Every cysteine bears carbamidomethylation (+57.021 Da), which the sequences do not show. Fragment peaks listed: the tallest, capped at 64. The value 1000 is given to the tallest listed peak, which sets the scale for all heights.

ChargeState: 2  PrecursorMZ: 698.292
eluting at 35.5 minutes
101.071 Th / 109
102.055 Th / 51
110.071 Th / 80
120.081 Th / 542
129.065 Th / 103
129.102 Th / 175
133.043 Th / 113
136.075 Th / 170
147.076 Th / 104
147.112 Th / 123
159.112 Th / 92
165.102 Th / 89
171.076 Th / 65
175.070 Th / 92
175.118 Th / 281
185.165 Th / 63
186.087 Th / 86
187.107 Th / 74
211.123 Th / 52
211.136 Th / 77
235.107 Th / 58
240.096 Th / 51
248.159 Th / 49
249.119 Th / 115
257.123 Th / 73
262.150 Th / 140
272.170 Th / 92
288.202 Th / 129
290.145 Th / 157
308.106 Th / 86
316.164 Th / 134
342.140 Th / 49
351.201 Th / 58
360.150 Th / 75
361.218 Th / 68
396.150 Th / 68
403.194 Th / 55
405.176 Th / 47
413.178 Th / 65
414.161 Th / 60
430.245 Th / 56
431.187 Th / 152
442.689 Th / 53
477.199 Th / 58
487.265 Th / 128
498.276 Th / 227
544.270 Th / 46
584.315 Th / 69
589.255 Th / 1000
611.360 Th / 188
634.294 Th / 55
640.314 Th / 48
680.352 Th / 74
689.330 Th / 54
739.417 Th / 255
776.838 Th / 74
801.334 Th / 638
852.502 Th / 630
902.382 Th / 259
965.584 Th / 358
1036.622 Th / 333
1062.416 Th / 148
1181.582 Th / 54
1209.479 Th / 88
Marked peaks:
175.118	y1 +R
290.145	y2 +D
405.176	y3 +D
589.255	y5 +PS
801.334	y7 +PD
902.382	y8 +T
1062.416	y9 +C
1209.479	y10 +F
187.107	b2 +VS
442.689	y8-H2O(2+)
316.164	b3-H2O
159.112	a2
120.081	imm(F)
133.043	imm(C(cam))
Best match: VSFCTPDPSDDR
Conf.: probable
Formula: C57H86N16O23S | Monoisotopic mass: 1394.5772 Da | Bonds covered: 8 of 11 | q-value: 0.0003 | Source protein: Protein numb homolog (LOC116288116, A0A6P8HDJ3) | Position in protein: 105-116 | Neutral mass: 1394.569 Da | Order not shown by the fragments: V1-S2, P6-D7, P8-S9

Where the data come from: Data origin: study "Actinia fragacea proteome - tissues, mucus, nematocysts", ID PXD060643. Sample origin: Actinia fragacea. Experimental condition: material: nematocysts; extract: SDT buffer protein extract, trypsin digest. Digestion protease: trypsin. The data come from Q Exactive HF.